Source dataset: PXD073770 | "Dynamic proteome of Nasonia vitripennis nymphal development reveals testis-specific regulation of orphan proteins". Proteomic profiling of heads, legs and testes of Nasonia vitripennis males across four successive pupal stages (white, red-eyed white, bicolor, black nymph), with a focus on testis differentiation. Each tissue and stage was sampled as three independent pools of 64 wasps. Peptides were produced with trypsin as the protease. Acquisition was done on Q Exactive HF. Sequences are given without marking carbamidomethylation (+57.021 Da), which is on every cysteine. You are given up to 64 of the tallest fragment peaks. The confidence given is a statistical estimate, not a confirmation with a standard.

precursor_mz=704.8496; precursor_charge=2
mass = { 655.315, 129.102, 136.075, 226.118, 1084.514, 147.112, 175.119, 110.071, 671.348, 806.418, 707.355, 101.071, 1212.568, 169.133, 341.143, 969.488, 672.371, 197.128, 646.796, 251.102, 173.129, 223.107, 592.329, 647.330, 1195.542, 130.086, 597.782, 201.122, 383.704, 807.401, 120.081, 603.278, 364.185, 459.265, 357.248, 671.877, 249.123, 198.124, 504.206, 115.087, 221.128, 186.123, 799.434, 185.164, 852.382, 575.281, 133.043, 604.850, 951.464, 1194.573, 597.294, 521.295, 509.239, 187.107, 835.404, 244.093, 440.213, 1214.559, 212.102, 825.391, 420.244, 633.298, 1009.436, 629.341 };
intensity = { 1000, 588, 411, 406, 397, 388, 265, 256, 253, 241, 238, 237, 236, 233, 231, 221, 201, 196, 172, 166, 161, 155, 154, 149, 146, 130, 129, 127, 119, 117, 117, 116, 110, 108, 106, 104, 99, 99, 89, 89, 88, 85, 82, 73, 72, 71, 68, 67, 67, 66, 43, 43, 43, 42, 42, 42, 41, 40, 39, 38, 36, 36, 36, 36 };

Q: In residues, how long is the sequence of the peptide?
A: 13 residues.

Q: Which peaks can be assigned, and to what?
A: 147.112 y1, 420.244 y4, 521.295 y5, 592.329 y6, 707.355 y7, 806.418 y8, 969.488 y9, 1084.514 y10, 1212.568 y11, 655.315 y12^2+, 197.128 b2, 440.213 b4, 603.278 b5, 129.102 y1-H2O, 130.086 y1-NH3, 1195.542 y11-NH3, 597.782 y11-H2O^2+, 169.133 a2, 575.281 a5, 187.107 int. SV, 198.124 int. PQ-CO, 226.118 int. PQ, 244.093 int. QD, 341.143 int. PQD, 504.206 int. PQDY, 101.071 Q immonium, 136.075 Y immonium

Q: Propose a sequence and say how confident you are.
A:
- VPQDYVDATSSVK (confidence 0.99)

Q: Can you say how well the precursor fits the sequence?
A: Theory gives m/z 704.8514; the error is then -2.5 ppm.